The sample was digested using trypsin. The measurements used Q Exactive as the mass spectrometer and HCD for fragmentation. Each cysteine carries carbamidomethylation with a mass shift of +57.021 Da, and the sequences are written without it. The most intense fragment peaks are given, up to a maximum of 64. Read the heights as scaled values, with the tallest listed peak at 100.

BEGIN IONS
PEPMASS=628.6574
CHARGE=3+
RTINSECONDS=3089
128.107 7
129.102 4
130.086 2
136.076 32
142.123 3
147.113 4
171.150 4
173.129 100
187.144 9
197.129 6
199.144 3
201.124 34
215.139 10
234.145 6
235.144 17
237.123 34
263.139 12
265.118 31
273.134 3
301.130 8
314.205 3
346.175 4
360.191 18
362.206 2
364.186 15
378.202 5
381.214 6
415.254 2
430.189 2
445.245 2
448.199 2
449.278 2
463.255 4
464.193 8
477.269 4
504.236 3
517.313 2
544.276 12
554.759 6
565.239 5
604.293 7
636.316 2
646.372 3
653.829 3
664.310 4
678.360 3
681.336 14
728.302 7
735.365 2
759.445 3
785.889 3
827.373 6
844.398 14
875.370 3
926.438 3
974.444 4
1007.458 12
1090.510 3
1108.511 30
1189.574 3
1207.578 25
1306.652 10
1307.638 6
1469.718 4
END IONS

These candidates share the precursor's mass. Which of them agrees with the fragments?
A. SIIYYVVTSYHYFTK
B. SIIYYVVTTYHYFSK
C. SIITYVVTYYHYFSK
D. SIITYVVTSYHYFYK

C: SIITYVVTYYHYFSK.

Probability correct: 99%
Ion assignments: 147.113 -> y1, 234.145 -> y2, 381.214 -> y3, 544.276 -> y4, 681.336 -> y5, 844.398 -> y6, 1007.458 -> y7, 504.236 -> y7++, 1108.511 -> y8, 554.759 -> y8++, 1207.578 -> y9, 604.293 -> y9++, 1306.652 -> y10, 653.829 -> y10++, 1469.718 -> y11, 735.365 -> y11++, 785.889 -> y12++, 201.124 -> b2, 314.205 -> b3, 415.254 -> b4, 129.102 -> y1-H2O, 130.086 -> y1-NH3, 364.186 -> y3-NH3, 664.310 -> y5-NH3, 827.373 -> y6-NH3, 1090.510 -> y8-H2O, 1189.574 -> y9-H2O, 173.129 -> a2, 171.150 -> int. VV-CO, 187.144 -> int. IT-CO, 197.129 -> int. IT-H2O, 199.144 -> int. VV, 215.139 -> int. IT, 235.144 -> int. YV-CO, 237.123 -> int. TY-CO, 263.139 -> int. YV, 265.118 -> int. TY, 273.134 -> int. YH-CO, 301.130 -> int. YH, 360.191 -> int. ITY-H2O, 362.206 -> int. YVV, 378.202 -> int. ITY, 448.199 -> int. HYF, 463.255 -> int. TYVV, 464.193 -> int. YYH, 477.269 -> int. ITYV, 565.239 -> int. TYYH, 136.076 -> imm. Y